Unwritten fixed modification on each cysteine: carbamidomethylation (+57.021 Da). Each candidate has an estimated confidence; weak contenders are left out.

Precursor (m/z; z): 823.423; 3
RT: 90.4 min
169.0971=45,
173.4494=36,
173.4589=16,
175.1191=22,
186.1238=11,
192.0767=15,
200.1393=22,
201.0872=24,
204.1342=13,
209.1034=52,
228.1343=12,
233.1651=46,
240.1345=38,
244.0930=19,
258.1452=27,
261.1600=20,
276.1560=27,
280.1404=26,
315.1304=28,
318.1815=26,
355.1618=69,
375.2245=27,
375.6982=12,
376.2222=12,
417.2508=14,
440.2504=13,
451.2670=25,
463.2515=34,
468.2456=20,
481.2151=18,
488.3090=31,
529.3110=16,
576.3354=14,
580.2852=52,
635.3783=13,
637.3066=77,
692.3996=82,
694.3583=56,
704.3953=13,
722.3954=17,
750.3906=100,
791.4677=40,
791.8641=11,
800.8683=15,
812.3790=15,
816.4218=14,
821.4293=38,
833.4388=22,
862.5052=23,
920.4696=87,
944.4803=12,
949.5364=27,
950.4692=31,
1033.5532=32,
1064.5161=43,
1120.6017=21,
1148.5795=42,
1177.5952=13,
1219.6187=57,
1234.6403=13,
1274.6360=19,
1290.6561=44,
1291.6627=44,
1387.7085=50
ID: AHASNVGIAENIGNGNSAVGFLVEK (confidence 99%)
PTMs: none | Monoisotopic mass: 2467.2455 Da | Share of listed intensity explained: 56% | Backbone bonds with an ion: 19 of 24 | Protein: Phosphoglycerate kinase (pgk, Q8RFN7) | Protein positions: 156-180 | Observed mass: 2467.247 Da
Ion assignments:
200.1393  internal-NI-CO
201.0872  internal-AE
209.1034  b2
228.1343  internal-NI
233.1651  internal-FL-CO
244.0930  internal-EN
258.1452  y2-H2O
261.1600  internal-FL
276.1560  y2
280.1404  b3
315.1304  internal-AEN
318.1815  internal-GFL
375.2245  y3
375.6982  b8²⁺
417.2508  internal-VGFL
481.2151  b5
488.3090  y4
580.2852  b6
635.3783  y5
637.3066  b7
692.3996  y6
722.3954  a8
750.3906  b8
791.4677  y7
821.4293  b9
862.5052  y8
949.5364  y9
950.4692  b10
1064.5161  b11
1120.6017  y11
1177.5952  b12
1234.6403  prec²⁺
1274.6360  y13-NH3
1291.6627  y13

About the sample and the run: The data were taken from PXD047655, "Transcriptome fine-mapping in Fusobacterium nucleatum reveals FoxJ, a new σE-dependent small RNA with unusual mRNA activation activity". Taxonomy: Fusobacterium nucleatum subsp. nucleatum ATCC 23726. Enzymatic digestion was performed using trypsin. These are HCD spectra acquired on Orbitrap Fusion.